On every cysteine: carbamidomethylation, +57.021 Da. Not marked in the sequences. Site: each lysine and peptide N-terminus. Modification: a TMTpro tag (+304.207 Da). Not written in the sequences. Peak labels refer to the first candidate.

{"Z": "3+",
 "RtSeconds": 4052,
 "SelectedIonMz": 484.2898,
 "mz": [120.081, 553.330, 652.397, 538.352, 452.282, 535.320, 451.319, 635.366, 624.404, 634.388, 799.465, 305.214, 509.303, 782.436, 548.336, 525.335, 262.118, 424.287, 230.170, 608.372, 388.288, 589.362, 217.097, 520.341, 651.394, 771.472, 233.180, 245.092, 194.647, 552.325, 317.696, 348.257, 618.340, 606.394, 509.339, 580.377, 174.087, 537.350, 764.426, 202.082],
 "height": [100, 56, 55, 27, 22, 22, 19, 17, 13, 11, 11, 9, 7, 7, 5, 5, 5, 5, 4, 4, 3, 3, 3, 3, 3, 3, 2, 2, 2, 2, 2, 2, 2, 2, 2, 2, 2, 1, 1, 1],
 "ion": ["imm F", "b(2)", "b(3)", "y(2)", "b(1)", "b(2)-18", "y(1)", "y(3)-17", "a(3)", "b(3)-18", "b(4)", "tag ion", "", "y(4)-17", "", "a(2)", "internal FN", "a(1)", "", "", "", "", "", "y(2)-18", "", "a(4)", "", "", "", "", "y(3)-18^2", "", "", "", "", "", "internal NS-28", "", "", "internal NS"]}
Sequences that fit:
1. FTVFNSK (prob. 99%)
Mods: only the fixed ones; Calculated monoisotopic mass: 1449.8477 Da; Precursor error: -0.1 ppm; Intensity explained: 88%; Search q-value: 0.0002; Taxon: Rattus norvegicus; Residues the ladder does not order: none

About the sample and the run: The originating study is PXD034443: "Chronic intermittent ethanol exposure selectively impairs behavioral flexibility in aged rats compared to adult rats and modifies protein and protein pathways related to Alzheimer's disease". In terms of species, the sample is from Rattus norvegicus. Experimental condition: material: hippocampus; time: aged (70 weeks old at start); tmt mix: ethanol gavage and water gavage rats; fraction: 22. For digestion, trypsin was used. Analysis was carried out on Q Exactive HF.